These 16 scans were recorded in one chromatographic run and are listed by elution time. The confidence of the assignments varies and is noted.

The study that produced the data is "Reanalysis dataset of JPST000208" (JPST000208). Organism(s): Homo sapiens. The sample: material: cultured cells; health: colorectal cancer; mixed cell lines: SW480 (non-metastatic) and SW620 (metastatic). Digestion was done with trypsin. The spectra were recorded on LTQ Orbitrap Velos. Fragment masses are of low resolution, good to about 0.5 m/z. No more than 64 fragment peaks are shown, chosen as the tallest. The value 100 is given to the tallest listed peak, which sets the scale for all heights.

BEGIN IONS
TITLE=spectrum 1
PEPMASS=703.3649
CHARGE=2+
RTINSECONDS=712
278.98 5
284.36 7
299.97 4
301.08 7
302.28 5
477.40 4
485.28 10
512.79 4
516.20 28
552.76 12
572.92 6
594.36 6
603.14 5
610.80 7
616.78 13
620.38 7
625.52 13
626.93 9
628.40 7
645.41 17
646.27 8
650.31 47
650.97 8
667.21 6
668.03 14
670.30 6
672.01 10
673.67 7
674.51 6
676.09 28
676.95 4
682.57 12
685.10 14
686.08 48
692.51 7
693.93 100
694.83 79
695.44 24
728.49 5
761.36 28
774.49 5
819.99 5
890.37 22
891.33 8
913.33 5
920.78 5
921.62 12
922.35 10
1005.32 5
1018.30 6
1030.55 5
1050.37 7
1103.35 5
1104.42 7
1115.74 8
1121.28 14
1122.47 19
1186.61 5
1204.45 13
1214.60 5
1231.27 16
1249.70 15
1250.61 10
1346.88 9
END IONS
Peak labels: 693.93 -> prec-H2O++; 761.36 -> b6; 516.20 -> y4; 890.37 -> b7; 645.41 -> y5; 1249.70 -> y10; 1121.28 -> y9; 625.52 -> y10++; 921.62 -> y7; 485.28 -> b4; 1250.61 -> y10 isotope; 891.33 -> b7 isotope; 646.27 -> y5 isotope; 628.40 -> y5-NH3; 1050.37 -> y8; 1018.30 -> b8; 1214.60 -> b10-NH3; 774.49 -> y6; 1103.35 -> y9-H2O
Leading candidate: RKAEFEEQNVR (confident, 99%)
PTMs: none; Theoretical neutral mass: 1404.7110 Da; Explained intensity: 37%

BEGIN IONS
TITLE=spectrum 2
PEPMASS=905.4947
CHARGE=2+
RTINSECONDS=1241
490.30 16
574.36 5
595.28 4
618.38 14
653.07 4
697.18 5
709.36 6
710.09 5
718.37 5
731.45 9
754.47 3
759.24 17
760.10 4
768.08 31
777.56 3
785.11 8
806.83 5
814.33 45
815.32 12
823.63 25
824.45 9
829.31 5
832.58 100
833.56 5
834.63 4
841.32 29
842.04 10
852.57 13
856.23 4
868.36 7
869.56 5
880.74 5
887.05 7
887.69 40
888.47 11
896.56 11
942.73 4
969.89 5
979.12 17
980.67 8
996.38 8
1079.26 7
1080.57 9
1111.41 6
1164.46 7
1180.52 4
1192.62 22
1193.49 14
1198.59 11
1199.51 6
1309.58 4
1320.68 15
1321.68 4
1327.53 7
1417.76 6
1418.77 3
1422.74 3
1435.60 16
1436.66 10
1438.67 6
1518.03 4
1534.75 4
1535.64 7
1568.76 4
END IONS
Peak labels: 832.58 -> b14++ or y14-H2O++; 814.33 -> b7; 768.08 -> b13++; 841.32 -> y14++; 1192.62 -> b10; 490.30 -> y4; 1435.60 -> b12; 1320.68 -> b11; 1193.49 -> b10 isotope; 618.38 -> y5; 815.32 -> b7 isotope; 896.56 -> prec-H2O++; 1198.59 -> y10; 1436.66 -> b12 isotope; 731.45 -> y6; 1438.67 -> y12-NH3; 1417.76 -> b12-H2O; 1199.51 -> y10 isotope; 1534.75 -> b13; 1180.52 -> y10-H2O; 1321.68 -> b11 isotope; 595.28 -> b5-NH3; 1309.58 -> y11-H2O; 1568.76 -> y13
Leading candidate: KLIQESDQHLKDVEK (confident, 99%)
PTMs: none; Theoretical neutral mass: 1808.9632 Da; Explained intensity: 56%

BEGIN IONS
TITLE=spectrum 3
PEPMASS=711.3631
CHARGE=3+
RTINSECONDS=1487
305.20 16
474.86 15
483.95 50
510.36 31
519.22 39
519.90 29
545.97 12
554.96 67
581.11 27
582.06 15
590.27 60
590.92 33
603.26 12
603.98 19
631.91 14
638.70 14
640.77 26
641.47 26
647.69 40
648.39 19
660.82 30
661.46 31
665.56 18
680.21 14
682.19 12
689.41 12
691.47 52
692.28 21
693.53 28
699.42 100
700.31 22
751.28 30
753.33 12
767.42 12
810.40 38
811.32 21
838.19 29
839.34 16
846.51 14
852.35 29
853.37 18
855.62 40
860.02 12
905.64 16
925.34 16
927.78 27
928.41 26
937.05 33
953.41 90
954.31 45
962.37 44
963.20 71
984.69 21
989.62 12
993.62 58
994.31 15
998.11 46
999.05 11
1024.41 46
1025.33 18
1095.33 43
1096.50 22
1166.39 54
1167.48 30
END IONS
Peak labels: 953.41 -> y8; 554.96 -> b10++; 590.27 -> b11++; 993.62 -> b18++; 1166.39 -> y11; 691.47 -> b13++; 998.11 -> y18++; 1024.41 -> y9; 954.31 -> y8 isotope; 962.37 -> y17++; 1095.33 -> y10; 855.62 -> b16++; 647.69 -> y12++; 519.22 -> b9++; 937.05 -> b17++; 1167.48 -> y11 isotope; 751.28 -> y6; 838.19 -> b7; 852.35 -> y7; 927.78 -> b17-H2O++; 581.11 -> b5; 640.77 -> b12++; 1096.50 -> y10 isotope; 853.37 -> y7 isotope; 1025.33 -> y9 isotope; 905.64 -> y16++; 839.34 -> b7 isotope; 680.21 -> y5; 631.91 -> b12-H2O++; 846.51 -> b16-H2O++; 767.42 -> y14-H2O++; 682.19 -> a6 or b13-H2O++
Leading candidate: HANEEEKKAAATTAQEYLK (confident, 99%)
PTMs: none; Theoretical neutral mass: 2131.0546 Da; Explained intensity: 58%

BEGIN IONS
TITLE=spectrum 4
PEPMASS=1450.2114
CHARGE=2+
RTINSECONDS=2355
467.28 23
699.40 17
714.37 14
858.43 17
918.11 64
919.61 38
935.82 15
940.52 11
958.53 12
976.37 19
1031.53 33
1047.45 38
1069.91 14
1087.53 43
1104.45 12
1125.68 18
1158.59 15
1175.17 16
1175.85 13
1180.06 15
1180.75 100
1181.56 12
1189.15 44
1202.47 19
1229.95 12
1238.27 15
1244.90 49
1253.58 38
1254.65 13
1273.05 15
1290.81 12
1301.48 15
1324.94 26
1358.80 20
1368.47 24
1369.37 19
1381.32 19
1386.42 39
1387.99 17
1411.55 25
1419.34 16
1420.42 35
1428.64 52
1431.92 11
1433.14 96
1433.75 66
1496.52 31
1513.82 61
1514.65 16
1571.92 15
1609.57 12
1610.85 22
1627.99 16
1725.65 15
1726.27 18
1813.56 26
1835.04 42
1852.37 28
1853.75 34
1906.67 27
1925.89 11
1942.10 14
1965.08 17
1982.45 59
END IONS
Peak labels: 918.11 -> y8 or b16-H2O++; 1513.82 -> y13; 1189.15 -> y21++; 1087.53 -> b9; 1386.42 -> b12; 1253.58 -> y22++; 1047.45 -> y9; 1368.47 -> b12-H2O; 1610.85 -> y14-NH3; 1369.37 -> b12-H2O isotope; 1627.99 -> y14; 1514.65 -> y13 isotope; 1158.59 -> b10; 1942.10 -> y17; 958.53 -> b8; 940.52 -> b8-H2O
Leading candidate: TYEEGLKHEANNPQLKEGLQNMEAR (fairly confident, 90%)
PTMs: none; Theoretical neutral mass: 2898.3930 Da; Explained intensity: 28%

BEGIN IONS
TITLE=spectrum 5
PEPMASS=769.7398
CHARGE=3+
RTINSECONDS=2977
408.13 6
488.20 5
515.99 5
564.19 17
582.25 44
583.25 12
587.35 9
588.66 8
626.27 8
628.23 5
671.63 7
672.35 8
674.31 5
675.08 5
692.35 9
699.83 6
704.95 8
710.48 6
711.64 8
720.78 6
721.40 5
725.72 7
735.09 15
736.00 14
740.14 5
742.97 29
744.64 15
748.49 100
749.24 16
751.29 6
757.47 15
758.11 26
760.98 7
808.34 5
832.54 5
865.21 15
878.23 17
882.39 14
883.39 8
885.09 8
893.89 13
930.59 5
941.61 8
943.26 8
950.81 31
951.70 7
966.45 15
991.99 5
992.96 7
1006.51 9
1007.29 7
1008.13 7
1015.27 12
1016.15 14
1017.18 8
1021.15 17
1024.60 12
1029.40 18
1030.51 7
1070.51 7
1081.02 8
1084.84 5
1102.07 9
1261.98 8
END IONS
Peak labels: 582.25 -> y5; 950.81 -> y17++; 1029.40 -> y9; 564.19 -> y5-H2O; 744.64 -> y13++; 865.21 -> y15++; 882.39 -> y8; 893.89 -> y16++; 1024.60 -> b18++; 1015.27 -> y18++ or b18-H2O++; 583.25 -> y5 isotope; 692.35 -> y6-H2O or b6; 1081.02 -> b19++; 883.39 -> y8 isotope; 1030.51 -> y9 isotope; 408.13 -> b3; 710.48 -> y6; 808.34 -> y14++
Leading candidate: MM[+15.9949]ENGIKPVYVFDGKPPQLK (leaning, 70%); alternatively M[+15.9949]MENGIKPVYVFDGKPPQLK (doubtful, 30%)
The fragments leave the site open.

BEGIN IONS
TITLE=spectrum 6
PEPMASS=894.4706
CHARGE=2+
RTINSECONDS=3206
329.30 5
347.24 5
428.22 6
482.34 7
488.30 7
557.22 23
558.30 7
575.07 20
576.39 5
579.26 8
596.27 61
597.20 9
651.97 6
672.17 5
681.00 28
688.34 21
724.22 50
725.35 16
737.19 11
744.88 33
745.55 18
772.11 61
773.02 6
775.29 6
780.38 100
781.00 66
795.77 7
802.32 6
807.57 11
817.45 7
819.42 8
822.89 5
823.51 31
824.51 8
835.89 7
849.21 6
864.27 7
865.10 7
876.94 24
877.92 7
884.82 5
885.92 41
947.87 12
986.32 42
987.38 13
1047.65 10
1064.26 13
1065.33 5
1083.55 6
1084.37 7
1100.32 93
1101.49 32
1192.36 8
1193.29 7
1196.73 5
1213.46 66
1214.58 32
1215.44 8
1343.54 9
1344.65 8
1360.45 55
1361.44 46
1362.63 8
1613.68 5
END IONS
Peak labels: 780.38 -> y12++; 1100.32 -> y8; 1213.46 -> y9; 596.27 -> y4; 1360.45 -> y10; 724.22 -> y5; 1361.44 -> y10 isotope; 986.32 -> y7; 744.88 -> y11++; 1101.49 -> y8 isotope; 1214.58 -> y9 isotope; 823.51 -> y6; 681.00 -> y10++; 557.22 -> b5-H2O; 688.34 -> b6; 575.07 -> b5; 725.35 -> y5 isotope; 987.38 -> y7 isotope; 1064.26 -> b9; 807.57 -> b13++; 597.20 -> y4 isotope; 1343.54 -> y10-NH3; 579.26 -> y4-NH3; 1192.36 -> b10; 1344.65 -> y10-NH3 isotope; 824.51 -> y6 isotope; 835.89 -> y13-H2O++; 1193.29 -> b10 isotope; 802.32 -> b7; 428.22 -> b4; 1613.68 -> b13; 1065.33 -> b9 isotope
Leading candidate: VEAKFINYVKNC[+57.0215]FR (confident, 99%)
PTMs: carbamidomethylation on C12; Theoretical neutral mass: 1786.9189 Da; Explained intensity: 69%

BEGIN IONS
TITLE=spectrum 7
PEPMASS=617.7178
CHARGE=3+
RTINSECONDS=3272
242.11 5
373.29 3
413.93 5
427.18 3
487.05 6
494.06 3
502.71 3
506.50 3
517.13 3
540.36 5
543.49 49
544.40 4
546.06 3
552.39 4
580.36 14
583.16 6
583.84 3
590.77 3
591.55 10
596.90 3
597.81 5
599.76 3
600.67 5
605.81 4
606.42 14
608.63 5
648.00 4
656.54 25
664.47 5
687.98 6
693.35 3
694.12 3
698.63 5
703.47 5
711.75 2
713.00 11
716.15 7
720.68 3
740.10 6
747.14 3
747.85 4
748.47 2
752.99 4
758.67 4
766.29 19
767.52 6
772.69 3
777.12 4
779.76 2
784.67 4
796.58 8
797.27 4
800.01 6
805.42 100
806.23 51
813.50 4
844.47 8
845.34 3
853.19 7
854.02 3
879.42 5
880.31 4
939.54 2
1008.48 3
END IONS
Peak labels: 805.42 -> y14++; 543.49 -> y9++; 656.54 -> y11++; 766.29 -> b7; 580.36 -> y15+++; 713.00 -> y12++; 796.58 -> b14++ or y14-H2O++; 879.42 -> b8; 540.36 -> b5; 880.31 -> b8 isotope; 427.18 -> b4
Leading candidate: LKGQIPEIKQTLEILK (confident, 99%)
PTMs: none; Theoretical neutral mass: 1850.1241 Da; Explained intensity: 46%

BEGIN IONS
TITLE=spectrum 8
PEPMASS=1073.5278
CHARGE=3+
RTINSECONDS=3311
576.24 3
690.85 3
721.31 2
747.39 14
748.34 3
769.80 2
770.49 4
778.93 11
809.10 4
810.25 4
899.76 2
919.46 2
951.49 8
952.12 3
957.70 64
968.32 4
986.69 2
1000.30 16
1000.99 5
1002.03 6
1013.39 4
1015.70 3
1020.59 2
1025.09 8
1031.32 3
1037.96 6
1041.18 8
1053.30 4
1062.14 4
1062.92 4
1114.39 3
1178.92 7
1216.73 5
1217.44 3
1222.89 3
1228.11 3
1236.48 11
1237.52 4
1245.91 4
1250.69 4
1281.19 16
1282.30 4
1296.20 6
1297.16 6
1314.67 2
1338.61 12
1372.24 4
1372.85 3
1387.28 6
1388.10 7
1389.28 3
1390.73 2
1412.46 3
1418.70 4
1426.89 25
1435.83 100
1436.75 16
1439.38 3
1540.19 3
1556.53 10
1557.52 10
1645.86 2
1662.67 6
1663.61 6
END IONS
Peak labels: 1435.83 -> y25++; 957.70 -> y25+++; 1426.89 -> y25-H2O++; 1000.30 -> y26+++ or a10; 1281.19 -> y22++; 747.39 -> y6; 1338.61 -> y23++ or b24++; 778.93 -> y13++; 1236.48 -> b22++; 1557.52 -> y13 isotope; 1556.53 -> y13; 951.49 -> y25-H2O+++; 1388.10 -> b25++; 1387.28 -> y24++; 1663.61 -> b15 isotope; 1662.67 -> b15; 1216.73 -> y21++; 748.34 -> y6 isotope
Leading candidate: GYKPPDEGPSEYQTIPLNKIEDFGVHC[+57.0215]K (fairly confident, 90%)
PTMs: carbamidomethylation on C27; Theoretical neutral mass: 3217.5390 Da; Explained intensity: 64%

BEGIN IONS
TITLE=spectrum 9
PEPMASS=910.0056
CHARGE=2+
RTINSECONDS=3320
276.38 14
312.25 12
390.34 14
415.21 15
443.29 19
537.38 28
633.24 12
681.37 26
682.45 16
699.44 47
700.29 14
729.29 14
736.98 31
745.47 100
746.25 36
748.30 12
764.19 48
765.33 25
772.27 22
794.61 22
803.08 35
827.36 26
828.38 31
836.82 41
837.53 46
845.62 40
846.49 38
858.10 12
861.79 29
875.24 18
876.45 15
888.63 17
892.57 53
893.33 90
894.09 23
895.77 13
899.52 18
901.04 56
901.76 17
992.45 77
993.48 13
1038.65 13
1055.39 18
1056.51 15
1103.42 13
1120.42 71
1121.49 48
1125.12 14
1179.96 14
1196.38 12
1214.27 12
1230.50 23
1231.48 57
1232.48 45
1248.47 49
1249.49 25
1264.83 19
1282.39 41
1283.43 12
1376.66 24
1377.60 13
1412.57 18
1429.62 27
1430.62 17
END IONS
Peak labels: 745.47 -> y12++; 893.33 -> y7; 992.45 -> y8; 1120.42 -> y9; 901.04 -> prec-H2O++; 1248.47 -> y10; 764.19 -> y6; 1121.49 -> y9 isotope; 699.44 -> b6; 836.82 -> b14++; 1282.39 -> b11; 803.08 -> y13++; 1429.62 -> b12; 681.37 -> b6-H2O; 827.36 -> b7; 1249.49 -> y10 isotope; 765.33 -> y6 isotope; 1376.66 -> y11; 1230.50 -> y10-H2O; 772.27 -> b13++; 443.29 -> b4; 1412.57 -> b12-NH3; 875.24 -> y7-H2O; 1055.39 -> b9; 1430.62 -> b12 isotope; 1056.51 -> b9 isotope; 415.21 -> a4; 700.29 -> b6 isotope; 993.48 -> y8 isotope; 1377.60 -> y11 isotope; 1103.42 -> y9-NH3; 1283.43 -> b11 isotope
Leading candidate: ITDLKQKVENLFNEK (confident, 99%)
PTMs: none; Theoretical neutral mass: 1817.9887 Da; Explained intensity: 59%

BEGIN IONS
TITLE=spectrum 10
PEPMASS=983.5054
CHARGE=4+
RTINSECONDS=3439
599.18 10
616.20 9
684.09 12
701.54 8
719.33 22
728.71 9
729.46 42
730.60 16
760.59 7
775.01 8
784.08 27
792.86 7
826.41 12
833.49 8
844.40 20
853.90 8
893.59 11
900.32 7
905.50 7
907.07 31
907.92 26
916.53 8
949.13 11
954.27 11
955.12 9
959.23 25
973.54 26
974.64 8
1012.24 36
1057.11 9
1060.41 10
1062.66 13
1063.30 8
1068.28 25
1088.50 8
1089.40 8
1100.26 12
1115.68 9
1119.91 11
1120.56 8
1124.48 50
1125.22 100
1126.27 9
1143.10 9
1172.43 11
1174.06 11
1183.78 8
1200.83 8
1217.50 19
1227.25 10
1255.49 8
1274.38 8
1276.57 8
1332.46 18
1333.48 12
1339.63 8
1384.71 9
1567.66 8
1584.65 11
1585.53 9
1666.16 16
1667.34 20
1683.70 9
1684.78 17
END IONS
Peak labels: 1124.48 -> y20++; 729.46 -> y6; 1012.24 -> y18++; 907.07 -> y16++; 973.54 -> y8; 1068.28 -> b30+++ or y29+++; 844.40 -> y7; 1217.50 -> y10; 1332.46 -> y11; 730.60 -> y6 isotope; 1333.48 -> y11 isotope; 1584.65 -> b15; 1174.06 -> y21++; 599.18 -> y5-NH3; 1227.25 -> b24-H2O++; 1060.41 -> b20++; 616.20 -> y5; 1384.71 -> b13; 1115.68 -> y20-H2O++; 1683.70 -> b16; 1585.53 -> b15 isotope; 1567.66 -> b15-NH3; 1274.38 -> y23++; 1255.49 -> b12; 1183.78 -> b23-H2O++; 974.64 -> y8 isotope; 1088.50 -> y9; 905.50 -> b26+++; 792.86 -> b15++
Leading candidate: QASASERLPSVEEAEVPKPLPPASKDEDEDIQSILR (fairly confident, 90%)
PTMs: none; Theoretical neutral mass: 3929.9858 Da; Explained intensity: 47%

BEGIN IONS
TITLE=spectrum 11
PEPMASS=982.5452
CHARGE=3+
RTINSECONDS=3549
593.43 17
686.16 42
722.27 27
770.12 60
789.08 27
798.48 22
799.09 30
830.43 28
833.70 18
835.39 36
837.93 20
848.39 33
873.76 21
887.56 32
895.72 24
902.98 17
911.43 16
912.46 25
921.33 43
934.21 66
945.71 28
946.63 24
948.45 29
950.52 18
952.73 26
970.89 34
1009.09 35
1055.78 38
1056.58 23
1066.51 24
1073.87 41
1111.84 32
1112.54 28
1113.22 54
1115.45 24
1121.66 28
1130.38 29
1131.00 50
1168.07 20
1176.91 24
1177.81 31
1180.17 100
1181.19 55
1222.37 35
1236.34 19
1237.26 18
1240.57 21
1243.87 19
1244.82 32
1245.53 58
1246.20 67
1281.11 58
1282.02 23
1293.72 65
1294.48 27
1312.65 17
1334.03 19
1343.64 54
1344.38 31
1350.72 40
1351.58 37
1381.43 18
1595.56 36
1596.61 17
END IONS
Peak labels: 1180.17 -> b21++; 1293.72 -> b23++; 1245.53 -> y21++; 1281.11 -> y22++; 1343.64 -> b24++; 1131.00 -> b20++; 921.33 -> y24+++; 686.16 -> y6; 1073.87 -> b19++; 1055.78 -> y18++; 1595.56 -> y14; 835.39 -> b8; 1222.37 -> b11; 887.56 -> y23+++; 799.09 -> y7; 948.45 -> b9; 1112.54 -> y19++; 1121.66 -> b20-H2O++; 722.27 -> b7; 912.46 -> y8; 895.72 -> b24+++; 1176.91 -> y20++; 798.48 -> y14++; 1240.57 -> y11; 1168.07 -> y20-H2O++; 1334.03 -> b24-H2O++; 1243.87 -> b22++; 1381.43 -> y24++; 1596.61 -> y14 isotope
Leading candidate: ALTVAHELLC[+57.0215]NKPEEEKALLVQVVNK (confident, 99%)
PTMs: carbamidomethylation on C10; Theoretical neutral mass: 2944.6056 Da; Explained intensity: 49%

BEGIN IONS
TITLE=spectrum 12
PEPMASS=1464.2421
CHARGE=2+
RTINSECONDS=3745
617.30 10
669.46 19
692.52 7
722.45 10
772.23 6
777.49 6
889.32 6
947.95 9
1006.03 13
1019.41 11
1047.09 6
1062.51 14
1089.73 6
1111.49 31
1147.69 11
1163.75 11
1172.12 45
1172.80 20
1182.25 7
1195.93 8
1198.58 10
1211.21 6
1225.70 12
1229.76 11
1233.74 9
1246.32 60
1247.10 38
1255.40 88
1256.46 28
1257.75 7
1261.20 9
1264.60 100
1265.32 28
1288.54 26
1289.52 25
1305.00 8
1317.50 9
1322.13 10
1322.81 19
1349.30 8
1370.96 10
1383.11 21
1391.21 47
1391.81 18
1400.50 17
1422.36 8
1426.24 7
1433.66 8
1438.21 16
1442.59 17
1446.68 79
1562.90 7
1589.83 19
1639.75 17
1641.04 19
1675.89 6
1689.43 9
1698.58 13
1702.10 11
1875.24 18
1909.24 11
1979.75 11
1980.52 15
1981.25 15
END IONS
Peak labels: 1264.60 -> y24++; 1255.40 -> b24++; 1391.21 -> b27++; 1172.12 -> y22++; 1111.49 -> b21++; 1288.54 -> b12; 1289.52 -> b12 isotope; 1589.83 -> b15; 1442.59 -> b14; 1639.75 -> y16; 1225.70 -> y12; 1979.75 -> y19; 1019.41 -> b10; 617.30 -> y6-H2O; 1322.13 -> y25++; 889.32 -> y17-H2O++; 772.23 -> y15++
Leading candidate: VANDNAPEHALRPGFLSTFALATDQGSK (fairly confident, 90%)
PTMs: none; Theoretical neutral mass: 2926.4573 Da; Explained intensity: 41%

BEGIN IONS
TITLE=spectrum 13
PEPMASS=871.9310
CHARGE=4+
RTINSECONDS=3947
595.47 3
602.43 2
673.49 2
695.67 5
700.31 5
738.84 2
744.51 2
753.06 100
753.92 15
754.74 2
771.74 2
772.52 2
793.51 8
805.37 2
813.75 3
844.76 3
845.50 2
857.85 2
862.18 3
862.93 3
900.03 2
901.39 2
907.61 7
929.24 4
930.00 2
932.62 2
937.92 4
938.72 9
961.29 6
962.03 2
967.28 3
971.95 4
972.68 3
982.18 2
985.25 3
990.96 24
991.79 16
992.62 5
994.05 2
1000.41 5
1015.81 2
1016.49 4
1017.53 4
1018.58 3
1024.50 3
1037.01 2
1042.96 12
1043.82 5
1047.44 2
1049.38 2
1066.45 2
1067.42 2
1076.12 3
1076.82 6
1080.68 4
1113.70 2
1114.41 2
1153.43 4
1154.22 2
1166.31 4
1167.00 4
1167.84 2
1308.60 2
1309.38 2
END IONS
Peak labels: 753.06 -> b13++; 990.96 -> y19++; 1042.96 -> b29+++; 907.61 -> b16++; 700.31 -> b6; 1080.68 -> b19++; 971.95 -> b17++; 1016.49 -> y10; 1153.43 -> y11
Leading candidate: VSEIRDAFERGEDPLVEGC[+57.0215]TAHDLDSVAGVLK (confident, 99%)
PTMs: carbamidomethylation on C19; Theoretical neutral mass: 3483.6940 Da; Explained intensity: 46%

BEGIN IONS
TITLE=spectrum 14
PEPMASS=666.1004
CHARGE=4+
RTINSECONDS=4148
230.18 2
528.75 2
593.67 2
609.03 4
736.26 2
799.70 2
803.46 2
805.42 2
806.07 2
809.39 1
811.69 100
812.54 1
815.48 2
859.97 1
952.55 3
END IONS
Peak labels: 811.69 -> y23+++; 230.18 -> b2
Leading candidate: TKPESSKGC[+57.0215]ESAVDELKGILGTLNK (fairly confident, 90%)
PTMs: carbamidomethylation on C9; Theoretical neutral mass: 2660.3691 Da; Explained intensity: 80%

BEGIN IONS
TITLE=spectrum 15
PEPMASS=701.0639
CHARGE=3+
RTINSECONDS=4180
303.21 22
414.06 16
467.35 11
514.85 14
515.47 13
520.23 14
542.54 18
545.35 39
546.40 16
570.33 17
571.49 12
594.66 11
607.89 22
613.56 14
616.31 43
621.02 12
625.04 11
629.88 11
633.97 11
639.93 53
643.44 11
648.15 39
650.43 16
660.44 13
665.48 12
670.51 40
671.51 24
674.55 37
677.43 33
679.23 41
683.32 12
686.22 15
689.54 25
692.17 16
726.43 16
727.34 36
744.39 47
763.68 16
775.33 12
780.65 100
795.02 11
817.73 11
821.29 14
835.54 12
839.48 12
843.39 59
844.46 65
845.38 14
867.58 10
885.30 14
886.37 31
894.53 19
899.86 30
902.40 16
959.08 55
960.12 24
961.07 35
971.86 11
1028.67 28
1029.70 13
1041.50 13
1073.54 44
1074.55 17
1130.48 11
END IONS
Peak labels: 780.65 -> y14++; 844.46 -> y15++; 843.39 -> y7; 959.08 -> y17++; 639.93 -> y17+++; 744.39 -> y6; 1073.54 -> b10; 616.31 -> y5; 679.23 -> b13++; 670.51 -> b13-H2O++; 545.35 -> y4; 677.43 -> y18+++; 899.86 -> b17++; 1028.67 -> y9; 689.54 -> b6; 303.21 -> y2; 1074.55 -> b10 isotope; 546.40 -> y4 isotope; 902.40 -> y16++; 726.43 -> y6-H2O; 514.85 -> y9++; 1029.70 -> y9 isotope; 621.02 -> b12-H2O++; 835.54 -> b16++ or y15-H2O++; 629.88 -> b12++; 1130.48 -> b11
Leading candidate: ALNDKFASLIGKVQALEQR (confident, 99%)
PTMs: none; Theoretical neutral mass: 2100.1691 Da; Explained intensity: 57%

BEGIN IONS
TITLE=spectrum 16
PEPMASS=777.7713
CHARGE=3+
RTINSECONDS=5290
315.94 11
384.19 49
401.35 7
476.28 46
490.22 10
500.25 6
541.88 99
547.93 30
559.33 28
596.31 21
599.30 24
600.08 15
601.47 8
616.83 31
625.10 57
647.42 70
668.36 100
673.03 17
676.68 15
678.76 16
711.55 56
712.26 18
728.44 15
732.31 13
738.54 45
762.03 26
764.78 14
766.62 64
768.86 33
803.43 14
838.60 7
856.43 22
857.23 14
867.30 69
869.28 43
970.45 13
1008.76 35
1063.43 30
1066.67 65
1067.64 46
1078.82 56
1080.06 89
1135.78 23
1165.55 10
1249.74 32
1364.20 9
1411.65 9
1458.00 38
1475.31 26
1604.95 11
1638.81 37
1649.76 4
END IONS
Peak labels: 541.88 -> y9++; 867.30 -> b16++; 1066.67 -> y19++; 625.10 -> b12++ or y16+++; 1078.82 -> b20++; 711.55 -> y19+++; 738.54 -> b14++; 1638.81 -> y14; 1249.74 -> b12; 599.30 -> y5 or y10++; 856.43 -> y7; 596.31 -> b6; 673.03 -> b13-H2O++ or y18+++; 1604.95 -> b15; 401.35 -> y3; 838.60 -> y7-H2O; 500.25 -> y4
Leading candidate: AQDGSHPLSLQDLIEKVVILR (fairly confident, 90%)
PTMs: none; Theoretical neutral mass: 2330.2958 Da; Explained intensity: 38%